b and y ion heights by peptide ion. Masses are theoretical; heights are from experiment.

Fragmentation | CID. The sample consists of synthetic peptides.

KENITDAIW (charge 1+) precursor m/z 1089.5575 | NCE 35
```
Peak: 885.468 / 999 (b8)
Peak: 701.346 / 207 (b6)
Peak: 772.384 / 173 (b7)
Peak: 485.272 / 43 (b4)
Peak: 586.320 / 32 (b5)
Peak: 832.420 / 12 (y7)
Peak: 372.188 / 8 (b3)
Peak: 605.293 / 4 (y5)
Peak: 718.377 / 3 (y6)
Peak: 504.245 / 3 (y4)
Peak: 961.463 / 2 (y8)
Peak: 389.218 / 2 (y3)
Peak: 318.181 / 1 (y2)
```

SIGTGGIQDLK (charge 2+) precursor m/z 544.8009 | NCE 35
```
Peak: 888.479 / 999 (y9)
Peak: 730.409 / 260 (y7)
Peak: 201.123 / 187 (b2)
Peak: 444.743 / 178 (y9(2+))
Peak: 829.405 / 101 (b9)
Peak: 673.388 / 90 (y6)
Peak: 831.457 / 88 (y8)
Peak: 260.197 / 86 (y2)
Peak: 359.193 / 82 (b4)
Peak: 503.282 / 76 (y4)
Peak: 375.224 / 64 (y3)
Peak: 942.489 / 38 (b10)
Peak: 258.145 / 35 (b3)
Peak: 416.214 / 33 (b5)
Peak: 416.232 / 33 (y8(2+))
Peak: 616.366 / 23 (y5)
Peak: 586.320 / 16 (b7)
Peak: 501.285 / 15 (y10(2+))
Peak: 714.378 / 15 (b8)
Peak: 365.708 / 5 (y7(2+))
Peak: 473.235 / 4 (b6)
```

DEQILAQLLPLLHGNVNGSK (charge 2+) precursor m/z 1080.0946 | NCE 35
```
Peak: 1135.622 / 999 (y11)
Peak: 1248.706 / 329 (y12)
Peak: 911.483 / 256 (b8)
Peak: 1024.567 / 166 (b9)
Peak: 1361.790 / 163 (y13)
Peak: 812.401 / 155 (y8)
Peak: 1560.886 / 115 (y15)
Peak: 675.342 / 92 (y7)
Peak: 925.485 / 91 (y9)
Peak: 670.341 / 78 (b6)
Peak: 1489.849 / 77 (y14)
Peak: 1022.581 / 68 (y19(2+))
Peak: 798.399 / 65 (b7)
Peak: 486.219 / 62 (b4)
Peak: 599.304 / 59 (b5)
Peak: 373.135 / 49 (b3)
Peak: 1484.847 / 48 (b13)
Peak: 837.489 / 45 (y16(2+))
Peak: 958.060 / 42 (y18(2+))
Peak: 1673.970 / 41 (y16)
Peak: 780.946 / 40 (y15(2+))
Peak: 1038.569 / 24 (y10)
Peak: 828.459 / 22 (b15(2+))
Peak: 1754.980 / 22 (b16)
Peak: 618.321 / 20 (y6)
Peak: 405.209 / 18 (y4)
Peak: 1234.704 / 18 (b11)
Peak: 1347.788 / 15 (b12)
Peak: 1121.620 / 13 (b10)
Peak: 1869.023 / 12 (b17)
Peak: 1655.911 / 10 (b15)
Peak: 504.278 / 10 (y5)
Peak: 1541.869 / 8 (b14)
Peak: 745.428 / 7 (y14(2+))
Peak: 568.315 / 7 (y11(2+))
Peak: 1787.054 / 5 (y17)
Peak: 963.526 / 5 (b18(2+))
Peak: 681.399 / 4 (y13(2+))
Peak: 1926.044 / 3 (b18)
Peak: 771.438 / 2 (b14(2+))
Peak: 1915.112 / 1 (y18)
```

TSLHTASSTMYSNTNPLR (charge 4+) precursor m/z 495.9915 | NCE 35
```
Peak: 482.746 / 999 (y8(2+))
Peak: 393.193 / 56 (b8(2+))
Peak: 385.256 / 44 (y3)
Peak: 600.346 / 43 (y5)
Peak: 509.237 / 37 (b10(2+))
Peak: 443.717 / 36 (b9(2+))
Peak: 590.769 / 25 (b11(2+))
Peak: 691.306 / 24 (b13(2+))
Peak: 349.677 / 23 (b7(2+))
Peak: 642.306 / 22 (y11(2+))
Peak: 439.230 / 21 (b4)
Peak: 685.822 / 21 (y12(2+))
Peak: 698.347 / 19 (b7)
Peak: 801.421 / 19 (y7)
Peak: 540.278 / 19 (b5)
Peak: 611.315 / 18 (b6)
Peak: 288.203 / 16 (y2)
Peak: 189.087 / 16 (b2)
Peak: 175.119 / 15 (y1)
Peak: 306.161 / 14 (b6(2+))
Peak: 634.285 / 13 (b12(2+))
Peak: 548.266 / 10 (y9(2+))
Peak: 401.214 / 9 (y7(2+))
Peak: 785.379 / 9 (b8)
Peak: 598.293 / 8 (y16(3+))
Peak: 598.790 / 8 (y10(2+))
Peak: 886.427 / 8 (b9)
Peak: 499.299 / 7 (y4)
Peak: 714.389 / 7 (y6)
Peak: 357.698 / 6 (y6(2+))
Peak: 741.830 / 5 (b14(2+))
Peak: 270.642 / 5 (b5(2+))
Peak: 560.598 / 5 (y15(3+))
Peak: 300.677 / 4 (y5(2+))
Peak: 721.341 / 3 (y13(2+))
Peak: 771.865 / 3 (y14(2+))
Peak: 1017.467 / 3 (b10)
Peak: 193.132 / 3 (y3(2+))
Peak: 250.153 / 3 (y4(2+))
Peak: 627.304 / 2 (y17(3+))
Peak: 220.119 / 1 (b4(2+))
Peak: 302.171 / 1 (b3)
Peak: 903.920 / 1 (b17(2+))
Peak: 964.485 / 1 (y8)
```

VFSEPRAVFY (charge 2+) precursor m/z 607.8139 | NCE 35
```
Peak: 968.484 / 999 (y8)
Peak: 886.478 / 755 (b8)
Peak: 752.409 / 678 (y6)
Peak: 329.150 / 540 (y2)
Peak: 517.277 / 330 (b9(2+))
Peak: 1033.547 / 301 (b9)
Peak: 247.144 / 299 (b2)
Peak: 463.219 / 156 (b4)
Peak: 558.280 / 113 (y9(2+))
Peak: 881.452 / 103 (y7)
Peak: 484.745 / 86 (y8(2+))
Peak: 182.081 / 78 (y1)
Peak: 334.176 / 68 (b3)
Peak: 787.410 / 51 (b7)
Peak: 443.743 / 35 (b8(2+))
Peak: 499.255 / 26 (y4)
Peak: 1115.552 / 26 (y9)
Peak: 716.373 / 20 (b6)
Peak: 376.708 / 19 (y6(2+))
Peak: 394.208 / 11 (b7(2+))
Peak: 428.218 / 10 (y3)
Peak: 655.356 / 9 (y5)
Peak: 560.271 / 4 (b5)
Peak: 441.229 / 3 (y7(2+))
Peak: 328.182 / 2 (y5(2+))
```

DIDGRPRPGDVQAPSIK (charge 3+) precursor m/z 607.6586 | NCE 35
```
Peak: 540.265 / 999 (b10(2+))
Peak: 781.390 / 955 (b15(2+))
Peak: 837.932 / 888 (b16(2+))
Peak: 689.347 / 499 (b13(2+))
Peak: 742.446 / 353 (y7)
Peak: 632.854 / 181 (y12(2+))
Peak: 557.268 / 142 (b5)
Peak: 810.422 / 132 (b7)
Peak: 653.829 / 125 (b12(2+))
Peak: 405.714 / 100 (b7(2+))
Peak: 444.282 / 95 (y4)
Peak: 654.321 / 94 (b6)
Peak: 506.277 / 74 (y10(2+))
Peak: 515.319 / 67 (y5)
Peak: 737.873 / 62 (b14(2+))
Peak: 482.752 / 55 (b9(2+))
Peak: 643.377 / 53 (y6)
Peak: 739.415 / 47 (y14(2+))
Peak: 1011.547 / 47 (y10)
Peak: 1079.523 / 33 (b10)
Peak: 853.471 / 33 (y16(2+))
Peak: 260.197 / 30 (y2)
Peak: 229.118 / 24 (b2)
Peak: 347.229 / 17 (y3)
Peak: 454.241 / 14 (b8(2+))
Peak: 429.240 / 14 (y8(2+))
Peak: 914.494 / 14 (y9)
Peak: 857.473 / 12 (y8)
Peak: 964.496 / 11 (b9)
Peak: 258.163 / 10 (y5(2+))
Peak: 907.474 / 9 (b8)
Peak: 401.167 / 8 (b4)
Peak: 344.145 / 7 (b3)
Peak: 322.192 / 5 (y6(2+))
Peak: 1306.650 / 2 (b12)
Peak: 174.118 / 2 (y3(2+))
Peak: 279.138 / 2 (b5(2+))
```

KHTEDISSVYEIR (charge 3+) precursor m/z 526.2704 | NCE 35
```
Peak: 580.309 / 999 (y4)
Peak: 499.251 / 556 (b9(2+))
Peak: 417.246 / 171 (y3)
Peak: 766.409 / 139 (y6)
Peak: 679.377 / 135 (y5)
Peak: 406.201 / 132 (b7(2+))
Peak: 724.362 / 112 (b6)
Peak: 362.685 / 111 (b6(2+))
Peak: 288.203 / 97 (y2)
Peak: 427.224 / 90 (y7(2+))
Peak: 290.658 / 88 (y4(2+))
Peak: 853.441 / 84 (y7)
Peak: 811.394 / 79 (b7)
Peak: 645.304 / 73 (b11(2+))
Peak: 383.708 / 71 (y6(2+))
Peak: 340.192 / 68 (y5(2+))
Peak: 898.427 / 60 (b8)
Peak: 997.495 / 49 (b9)
Peak: 611.278 / 46 (b5)
Peak: 306.143 / 23 (b5(2+))
Peak: 701.846 / 22 (b12(2+))
Peak: 175.119 / 19 (y1)
Peak: 483.766 / 16 (y8(2+))
Peak: 656.325 / 15 (y11(2+))
Peak: 496.251 / 11 (b4)
Peak: 266.161 / 10 (b2)
Peak: 367.209 / 9 (b3)
Peak: 605.801 / 4 (y10(2+))
Peak: 966.525 / 4 (y8)
Peak: 541.280 / 3 (y9(2+))
Peak: 248.629 / 2 (b4(2+))
Peak: 209.126 / 1 (y3(2+))
Peak: 1081.552 / 1 (y9)
Peak: 1160.558 / 1 (b10)
Peak: 184.108 / 1 (b3(2+))
Peak: 1289.601 / 1 (b11)
Peak: 1210.595 / 1 (y10)
```

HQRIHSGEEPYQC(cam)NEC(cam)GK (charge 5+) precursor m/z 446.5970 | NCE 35
```
Peak: 391.192 / 999 (b10(3+))
Peak: 586.284 / 582 (b10(2+))
Peak: 537.757 / 388 (b9(2+))
Peak: 488.232 / 382 (b12(3+))
Peak: 358.841 / 317 (b9(3+))
Peak: 578.232 / 256 (y9(2+))
Peak: 767.281 / 237 (y6)
Peak: 607.250 / 223 (y5)
Peak: 493.208 / 167 (y4)
Peak: 364.165 / 167 (y3)
Peak: 384.144 / 162 (y6(2+))
Peak: 541.576 / 134 (b13(3+))
Peak: 667.815 / 96 (b11(2+))
Peak: 579.590 / 95 (b14(3+))
Peak: 380.204 / 72 (b6(2+))
Peak: 473.236 / 72 (b8(2+))
Peak: 529.705 / 55 (y8(2+))
Peak: 315.827 / 55 (b8(3+))
Peak: 422.226 / 38 (b3)
Peak: 204.134 / 32 (y2)
Peak: 304.129 / 30 (y5(2+))
Peak: 622.604 / 29 (b15(3+))
Peak: 147.113 / 27 (y1)
Peak: 731.845 / 23 (b12(2+))
Peak: 336.688 / 20 (b5(2+))
Peak: 603.251 / 17 (y15(3+))
Peak: 266.125 / 16 (b2)
Peak: 895.340 / 15 (y7)
Peak: 565.556 / 14 (y14(3+))
Peak: 642.753 / 11 (y10(2+))
Peak: 247.107 / 10 (y4(2+))
Peak: 179.108 / 9 (b4(3+))
Peak: 224.794 / 9 (b5(3+))
Peak: 268.159 / 8 (b4(2+))
Peak: 141.413 / 5 (b3(3+))
Peak: 707.274 / 5 (y11(2+))
Peak: 253.805 / 4 (b6(3+))
Peak: 779.301 / 4 (y13(2+))
Peak: 445.546 / 3 (b11(3+))
Peak: 672.369 / 3 (b5)
Peak: 759.401 / 2 (b6)
Peak: 933.403 / 1 (b15(2+))
Peak: 847.830 / 1 (y14(2+))
Peak: 904.372 / 1 (y15(2+))
Peak: 655.284 / 1 (y16(3+))
Peak: 1046.452 / 1 (y17(2+))
```

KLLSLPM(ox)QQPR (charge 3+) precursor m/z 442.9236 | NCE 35
```
Peak: 386.692 / 999 (y6(2+))
Peak: 555.386 / 559 (b5)
Peak: 528.289 / 311 (y4)
Peak: 528.299 / 311 (b9(2+))
Peak: 400.230 / 215 (y3)
Peak: 400.241 / 215 (b7(2+))
Peak: 272.172 / 128 (y2)
Peak: 486.750 / 78 (y8(2+))
Peak: 326.723 / 67 (b6(2+))
Peak: 355.270 / 61 (b3)
Peak: 543.292 / 40 (y9(2+))
Peak: 464.270 / 35 (b8(2+))
Peak: 675.324 / 35 (y5)
Peak: 772.377 / 35 (y6)
Peak: 599.834 / 25 (y10(2+))
Peak: 264.648 / 16 (y4(2+))
Peak: 799.475 / 15 (b7)
Peak: 175.119 / 12 (y1)
Peak: 338.166 / 12 (y5(2+))
Peak: 242.186 / 11 (b2)
Peak: 652.439 / 5 (b6)
Peak: 221.655 / 5 (b4(2+))
Peak: 576.826 / 5 (b10(2+))
Peak: 927.533 / 4 (b8)
Peak: 200.619 / 3 (y3(2+))
Peak: 136.589 / 1 (y2(2+))
Peak: 972.493 / 1 (y8)
Peak: 1055.592 / 1 (b9)
Peak: 278.197 / 1 (b5(2+))
Peak: 443.234 / 1 (y7(2+))
Peak: 885.461 / 1 (y7)
Peak: 178.139 / 1 (b3(2+))
```

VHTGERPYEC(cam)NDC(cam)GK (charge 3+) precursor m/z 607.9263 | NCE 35
```
Peak: 793.322 / 999 (y13(2+))
Peak: 742.798 / 202 (y12(2+))
Peak: 237.135 / 158 (b2)
Peak: 364.165 / 105 (y3)
Peak: 571.716 / 73 (y9(2+))
Peak: 838.333 / 41 (b14(2+))
Peak: 729.807 / 37 (b12(2+))
Peak: 593.235 / 25 (y5)
Peak: 649.766 / 18 (y10(2+))
Peak: 753.265 / 17 (y6)
Peak: 338.182 / 16 (b3)
Peak: 714.288 / 15 (y11(2+))
Peak: 777.400 / 13 (b7)
Peak: 535.257 / 11 (b9(2+))
Peak: 1142.424 / 9 (y9)
Peak: 680.347 / 9 (b6)
Peak: 809.822 / 9 (b13(2+))
Peak: 479.192 / 8 (y4)
Peak: 861.852 / 7 (y14(2+))
Peak: 672.294 / 7 (b11(2+))
Peak: 882.308 / 6 (y7)
Peak: 524.246 / 5 (b5)
Peak: 204.134 / 4 (y2)
Peak: 395.204 / 2 (b4)
Peak: 1069.506 / 2 (b9)
Peak: 389.204 / 2 (b7(2+))
Peak: 377.136 / 2 (y6(2+))
Peak: 940.464 / 2 (b8)
Peak: 615.272 / 2 (b10(2+))
Peak: 240.100 / 2 (y4(2+))
Peak: 340.677 / 2 (b6(2+))
Peak: 1045.371 / 1 (y8)
Peak: 198.106 / 1 (b4(2+))
Peak: 297.121 / 1 (y5(2+))
Peak: 1458.607 / 1 (b12)
Peak: 1298.525 / 1 (y10)
Peak: 182.586 / 1 (y3(2+))
Peak: 1229.537 / 1 (b10)
```

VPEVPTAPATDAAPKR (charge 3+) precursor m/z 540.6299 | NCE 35
```
Peak: 598.325 / 999 (y12(2+))
Peak: 712.381 / 247 (y14(2+))
Peak: 425.239 / 222 (b4)
Peak: 326.171 / 177 (b3)
Peak: 647.859 / 121 (y13(2+))
Peak: 463.756 / 81 (y9(2+))
Peak: 760.907 / 80 (y15(2+))
Peak: 400.267 / 60 (y3)
Peak: 926.505 / 54 (y9)
Peak: 694.377 / 44 (b7)
Peak: 499.275 / 35 (y10(2+))
Peak: 271.674 / 32 (y5(2+))
Peak: 197.128 / 28 (b2)
Peak: 657.368 / 27 (y6)
Peak: 471.304 / 25 (y4)
Peak: 549.799 / 20 (y11(2+))
Peak: 379.711 / 19 (y7(2+))
Peak: 758.416 / 15 (y7)
Peak: 1078.542 / 13 (b11)
Peak: 862.467 / 10 (b9)
Peak: 522.292 / 9 (b5)
Peak: 329.188 / 8 (y6(2+))
Peak: 175.119 / 8 (y1)
Peak: 829.453 / 7 (y8)
Peak: 200.637 / 6 (y3(2+))
Peak: 997.543 / 6 (y10)
Peak: 303.214 / 5 (y2)
Peak: 1195.643 / 3 (y12)
Peak: 236.156 / 3 (y4(2+))
Peak: 623.340 / 2 (b6)
Peak: 963.515 / 2 (b10)
Peak: 1220.616 / 2 (b13)
Peak: 1098.590 / 2 (y11)
Peak: 1149.579 / 2 (b12)
Peak: 415.230 / 1 (y8(2+))
Peak: 723.385 / 1 (b15(2+))
```

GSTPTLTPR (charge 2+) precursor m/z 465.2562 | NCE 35
```
Peak: 342.706 / 999 (y6(2+))
Peak: 343.161 / 999 (b4)
Peak: 684.404 / 518 (y6)
Peak: 393.229 / 388 (y7(2+))
Peak: 373.219 / 217 (y3)
Peak: 272.172 / 156 (y2)
Peak: 557.293 / 114 (b6)
Peak: 658.341 / 85 (b7)
Peak: 587.351 / 55 (y5)
Peak: 246.108 / 51 (b3)
Peak: 486.303 / 39 (y4)
Peak: 444.209 / 36 (b5)
Peak: 785.452 / 20 (y7)
Peak: 436.745 / 17 (y8(2+))
Peak: 175.119 / 7 (y1)
Peak: 145.061 / 3 (b2)
Peak: 294.179 / 2 (y5(2+))
Peak: 755.393 / 2 (b8)
```